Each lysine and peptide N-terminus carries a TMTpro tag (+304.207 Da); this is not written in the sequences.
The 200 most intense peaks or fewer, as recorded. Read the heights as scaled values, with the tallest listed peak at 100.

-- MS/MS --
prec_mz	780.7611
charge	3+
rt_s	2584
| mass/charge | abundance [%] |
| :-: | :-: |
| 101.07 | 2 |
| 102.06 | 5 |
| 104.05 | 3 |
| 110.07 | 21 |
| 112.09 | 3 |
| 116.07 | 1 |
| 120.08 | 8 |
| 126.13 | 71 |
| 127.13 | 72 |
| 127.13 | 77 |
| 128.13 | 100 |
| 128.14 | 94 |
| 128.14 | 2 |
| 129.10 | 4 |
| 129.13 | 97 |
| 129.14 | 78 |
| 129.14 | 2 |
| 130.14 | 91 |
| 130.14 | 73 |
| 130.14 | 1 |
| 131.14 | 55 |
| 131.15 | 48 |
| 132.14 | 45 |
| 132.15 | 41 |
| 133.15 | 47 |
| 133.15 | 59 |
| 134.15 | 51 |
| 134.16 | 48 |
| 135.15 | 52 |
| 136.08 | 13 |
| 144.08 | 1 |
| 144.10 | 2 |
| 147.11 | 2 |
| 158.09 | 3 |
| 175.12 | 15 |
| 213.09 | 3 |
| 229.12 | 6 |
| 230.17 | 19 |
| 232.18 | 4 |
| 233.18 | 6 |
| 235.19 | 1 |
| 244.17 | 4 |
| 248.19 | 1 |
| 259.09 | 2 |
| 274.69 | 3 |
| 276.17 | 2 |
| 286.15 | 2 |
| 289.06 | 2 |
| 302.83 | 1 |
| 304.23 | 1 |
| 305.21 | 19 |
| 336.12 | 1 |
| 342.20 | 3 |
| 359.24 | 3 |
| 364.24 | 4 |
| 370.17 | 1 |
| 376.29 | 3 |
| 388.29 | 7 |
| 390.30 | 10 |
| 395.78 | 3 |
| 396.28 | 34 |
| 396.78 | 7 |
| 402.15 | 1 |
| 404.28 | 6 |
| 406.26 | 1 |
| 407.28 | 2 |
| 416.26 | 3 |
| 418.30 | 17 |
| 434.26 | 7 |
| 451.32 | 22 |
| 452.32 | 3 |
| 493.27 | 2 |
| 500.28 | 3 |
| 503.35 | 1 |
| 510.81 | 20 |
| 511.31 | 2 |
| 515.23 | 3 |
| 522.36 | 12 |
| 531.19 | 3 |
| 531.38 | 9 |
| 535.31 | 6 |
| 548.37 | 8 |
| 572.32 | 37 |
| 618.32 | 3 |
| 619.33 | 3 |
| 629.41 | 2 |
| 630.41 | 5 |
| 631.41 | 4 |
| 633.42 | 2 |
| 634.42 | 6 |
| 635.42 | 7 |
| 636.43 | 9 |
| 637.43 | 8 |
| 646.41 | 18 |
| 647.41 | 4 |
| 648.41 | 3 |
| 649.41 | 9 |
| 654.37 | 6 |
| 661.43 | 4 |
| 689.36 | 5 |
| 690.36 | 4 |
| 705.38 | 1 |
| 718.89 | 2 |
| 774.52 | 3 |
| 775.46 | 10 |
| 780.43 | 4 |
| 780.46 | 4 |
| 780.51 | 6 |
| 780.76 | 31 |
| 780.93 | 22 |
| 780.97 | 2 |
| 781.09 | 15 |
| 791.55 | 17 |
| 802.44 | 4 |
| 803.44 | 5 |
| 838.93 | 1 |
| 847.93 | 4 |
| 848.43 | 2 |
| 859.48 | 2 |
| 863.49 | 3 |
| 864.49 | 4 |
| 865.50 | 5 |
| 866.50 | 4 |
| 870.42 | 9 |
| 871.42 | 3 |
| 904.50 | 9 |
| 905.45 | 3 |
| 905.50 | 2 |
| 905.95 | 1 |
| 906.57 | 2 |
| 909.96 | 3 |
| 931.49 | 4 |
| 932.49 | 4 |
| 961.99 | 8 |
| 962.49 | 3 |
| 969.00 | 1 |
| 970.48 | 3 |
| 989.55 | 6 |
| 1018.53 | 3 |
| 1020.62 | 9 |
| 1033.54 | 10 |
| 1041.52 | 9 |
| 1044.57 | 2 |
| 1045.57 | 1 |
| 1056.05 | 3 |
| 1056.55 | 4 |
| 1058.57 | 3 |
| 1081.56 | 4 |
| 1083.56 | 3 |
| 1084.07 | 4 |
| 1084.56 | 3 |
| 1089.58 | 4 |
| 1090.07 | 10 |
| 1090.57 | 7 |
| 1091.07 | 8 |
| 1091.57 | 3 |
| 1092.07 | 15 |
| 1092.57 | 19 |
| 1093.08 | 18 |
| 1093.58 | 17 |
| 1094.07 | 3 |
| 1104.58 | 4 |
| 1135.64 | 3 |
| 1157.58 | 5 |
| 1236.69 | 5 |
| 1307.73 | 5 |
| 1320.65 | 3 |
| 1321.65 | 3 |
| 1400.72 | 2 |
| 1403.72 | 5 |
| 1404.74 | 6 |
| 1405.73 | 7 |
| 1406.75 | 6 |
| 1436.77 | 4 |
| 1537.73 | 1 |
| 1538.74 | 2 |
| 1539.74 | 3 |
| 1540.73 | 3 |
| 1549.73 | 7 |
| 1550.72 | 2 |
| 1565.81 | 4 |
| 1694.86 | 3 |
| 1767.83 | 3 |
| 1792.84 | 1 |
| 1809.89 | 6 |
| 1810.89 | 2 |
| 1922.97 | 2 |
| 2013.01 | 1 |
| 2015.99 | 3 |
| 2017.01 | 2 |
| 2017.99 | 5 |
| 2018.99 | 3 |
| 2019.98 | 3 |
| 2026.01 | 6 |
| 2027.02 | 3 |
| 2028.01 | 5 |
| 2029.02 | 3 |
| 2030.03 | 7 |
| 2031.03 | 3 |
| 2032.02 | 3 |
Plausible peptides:
  LLDEEEATDNDLRAK [0.99]
Modifications: only the fixed ones
Formula: C87[13C]14H168N22[15N]4O36
Precursor mass error: +6.4 ppm
Matched intensity: 71%
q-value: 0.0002
Protein match: Programmed cell death 6-interacting protein (Pdcd6ip, Q9WU78)
Position in protein: 457-471
Annotation: 128.13 [reporter ion], 129.13 [reporter ion], 128.14 [reporter ion], 130.14 [reporter ion], 129.14 [reporter ion], 127.13 [reporter ion], 130.14 [reporter ion], 127.13 [reporter ion], 126.13 [reporter ion], 133.15 [reporter ion], 131.14 [reporter ion], 135.15 [reporter ion], 134.15 [reporter ion], 134.16 [reporter ion], 131.15 [reporter ion], 133.15 [reporter ion], 132.14 [reporter ion], 132.15 [reporter ion], 396.28 [y4++], 780.76 [parent+++], 451.32 [y1], 510.81 [y6++], 305.21 [whole tag], 646.41 [b3], 791.55 [y4], 418.30 [b1], 781.09 [parent+++ isotope], 522.36 [y2], 390.30 [a1], 1033.54 [b6], 775.46 [b4], 531.38 [b2], 904.50 [b5], 1020.62 [y6], 961.99 [y14++], 396.78 [y4++ isotope], 1549.73 [b11], 654.37 [y9++], 1809.89 [y13], 1307.73 [y9], 1236.69 [y8], 102.06 [imm(E)], 847.93 [y12++], 661.43 [y3-NH3], 1104.58 [b7], 1436.77 [y10], 1565.81 [y11], 647.41 [b3 isotope], 1320.65 [b9], 452.32 [y1 isotope], 905.45 [y13++], 1694.86 [y12], 962.49 [y14++ isotope], 909.96 [b13++], 112.09 [imm(R-NH3)], 774.52 [y4-NH3], 648.41 [b3 2nd isotope], 1135.64 [y7], 1321.65 [b9 isotope], 511.31 [y6++ isotope], 1922.97 [y14], 906.57 [y5], 1810.89 [y13 isotope], 718.89 [y10++], 1550.72 [b11 isotope], 905.50 [b5 isotope], 848.43 [y12++ isotope], 128.14 [reporter ion], 129.14 [reporter ion], 905.95 [y13++ isotope], 130.14 [reporter ion], 838.93 [y12-H2O++]

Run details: The sample was sourced from Mus musculus. Sample conditions: run type: fraction series; material: liver; fraction: 22. Digestion protease: trypsin. The measurements used Orbitrap Exploris 480 as the mass spectrometer and HCD for fragmentation.